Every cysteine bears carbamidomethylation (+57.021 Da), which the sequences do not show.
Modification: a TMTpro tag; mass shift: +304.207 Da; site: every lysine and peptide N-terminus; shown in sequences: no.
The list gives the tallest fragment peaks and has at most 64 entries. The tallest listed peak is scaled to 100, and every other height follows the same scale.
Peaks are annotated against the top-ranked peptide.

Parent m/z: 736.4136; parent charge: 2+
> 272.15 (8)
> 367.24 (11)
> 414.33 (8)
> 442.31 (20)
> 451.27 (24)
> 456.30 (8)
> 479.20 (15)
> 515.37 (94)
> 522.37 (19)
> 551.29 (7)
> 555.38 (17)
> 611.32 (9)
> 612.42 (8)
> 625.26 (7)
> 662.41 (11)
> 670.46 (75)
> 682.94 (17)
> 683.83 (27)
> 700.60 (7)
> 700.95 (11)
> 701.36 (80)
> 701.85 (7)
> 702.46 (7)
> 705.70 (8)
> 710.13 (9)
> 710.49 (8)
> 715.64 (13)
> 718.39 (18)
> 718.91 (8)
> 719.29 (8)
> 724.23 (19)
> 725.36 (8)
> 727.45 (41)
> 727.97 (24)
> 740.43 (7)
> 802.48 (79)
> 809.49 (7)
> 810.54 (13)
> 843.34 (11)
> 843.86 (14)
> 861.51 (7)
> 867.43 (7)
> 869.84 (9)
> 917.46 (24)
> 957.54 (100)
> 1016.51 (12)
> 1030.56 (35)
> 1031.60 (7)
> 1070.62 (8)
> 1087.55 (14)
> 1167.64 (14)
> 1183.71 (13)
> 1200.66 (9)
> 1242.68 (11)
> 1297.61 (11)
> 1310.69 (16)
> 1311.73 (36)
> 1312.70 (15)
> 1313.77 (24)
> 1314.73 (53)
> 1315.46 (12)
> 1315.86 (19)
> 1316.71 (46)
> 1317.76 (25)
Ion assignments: y(4) at 515.37; y(6) +AD at 701.36; y(7) +T at 802.48; y(8) +D at 917.46; y(9) +I at 1030.56; b(1) +H at 442.31; b(2) +I at 555.38; b(3) +D at 670.46; b(6) +TAD at 957.54; b(7) +L at 1070.62; b(8) +L at 1183.71; b(9) +N at 1297.61; y(2)-NH3 at 272.15; a(1) at 414.33; p-H2O^2+ at 727.45; y(9) 13C at 1031.60
Rank 1: HIDTADLLNR, 99%
Modified residues: only the fixed ones | Intensity explained: 47% | Cleavages seen: 8 of 9 | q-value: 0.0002 | Protein: Phosphate acetyltransferase (KY5_5551c, A0A291QFT0) | Protein's organism: Streptomyces formicae | Stretches of unproven order: A5-D6

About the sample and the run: The biological source of the sample is Streptomyces formicae. Sample conditions: material: whole-cell biomass; medium: SFM agar; time: 5 days growth. enzyme=trypsin. Acquisition: CID on Orbitrap Eclipse. Fragment tolerance: 0.5 m/z.